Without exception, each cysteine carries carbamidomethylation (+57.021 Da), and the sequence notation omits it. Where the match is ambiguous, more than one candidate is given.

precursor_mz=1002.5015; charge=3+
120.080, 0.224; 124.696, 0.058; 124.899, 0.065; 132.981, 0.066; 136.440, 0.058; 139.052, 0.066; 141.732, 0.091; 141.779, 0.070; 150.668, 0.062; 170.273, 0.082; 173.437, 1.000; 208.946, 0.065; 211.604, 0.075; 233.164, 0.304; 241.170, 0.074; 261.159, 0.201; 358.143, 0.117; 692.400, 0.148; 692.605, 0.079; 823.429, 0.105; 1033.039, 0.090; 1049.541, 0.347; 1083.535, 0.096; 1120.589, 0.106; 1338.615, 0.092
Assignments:
y6	692.400
y7	823.429
y9	1049.541
y10	1120.589
b2	261.159
b20-NH3++	1083.535
a2	233.164
internal PEM	358.143
Imm-F	120.080
Best candidate: FLATGDFGGNLHIWNLEAPEMPVYSVK
Estimated probability: 60%

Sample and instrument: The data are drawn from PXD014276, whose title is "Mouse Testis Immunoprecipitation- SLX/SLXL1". Sample organism: Mus musculus. Experimental condition: material: testis lysate; treatment: SLX/SLXL1 antibody immunoprecipitation. The proteins underwent trypsin digestion. Fragmentation method: HCD.